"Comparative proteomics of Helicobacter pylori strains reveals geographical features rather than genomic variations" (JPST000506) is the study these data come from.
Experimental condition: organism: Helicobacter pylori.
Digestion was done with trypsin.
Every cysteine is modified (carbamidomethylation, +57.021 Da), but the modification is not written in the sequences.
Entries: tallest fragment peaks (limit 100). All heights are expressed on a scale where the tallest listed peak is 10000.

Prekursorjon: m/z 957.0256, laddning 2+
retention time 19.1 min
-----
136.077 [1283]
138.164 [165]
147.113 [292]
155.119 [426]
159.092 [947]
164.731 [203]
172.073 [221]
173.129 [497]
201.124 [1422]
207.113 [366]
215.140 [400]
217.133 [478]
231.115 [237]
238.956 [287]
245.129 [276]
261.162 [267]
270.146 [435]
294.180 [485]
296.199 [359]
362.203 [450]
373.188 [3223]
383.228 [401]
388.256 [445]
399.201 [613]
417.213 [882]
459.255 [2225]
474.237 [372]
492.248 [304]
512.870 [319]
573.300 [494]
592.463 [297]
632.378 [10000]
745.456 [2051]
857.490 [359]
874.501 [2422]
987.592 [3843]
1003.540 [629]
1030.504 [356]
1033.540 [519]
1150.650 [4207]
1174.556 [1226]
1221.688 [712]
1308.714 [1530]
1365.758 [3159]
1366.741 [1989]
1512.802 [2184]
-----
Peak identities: 147.11 is y1 +K, 388.26 is y3 +QI, 632.38 is y5 +PF, 745.46 is y6 +L, 874.50 is y7 +E, 987.59 is y8 +I, 1150.65 is y9 +Y, 1221.69 is y10 +A, 1308.71 is y11 +S, 1365.76 is y12 +G, 1512.80 is y13 +F, 201.12 is b2 +LS, 857.49 is y7-NH3, 296.20 is b3-H2O, 383.23 is b4-H2O, 173.13 is a2, 217.13 is int PF-CO, 245.13 is int PF, 373.19 is int PFQ, 136.08 is Y immonium
Rank 1: LSLSFGSAYIELPFQIK, probability 0.99
Formula: C92H141N19O25 | Error: +1.1 ppm | Bonds covered: 12 of 16 | Residues the ladder does not order: L1-S2, L3-S4, P13-F14, Q15-I16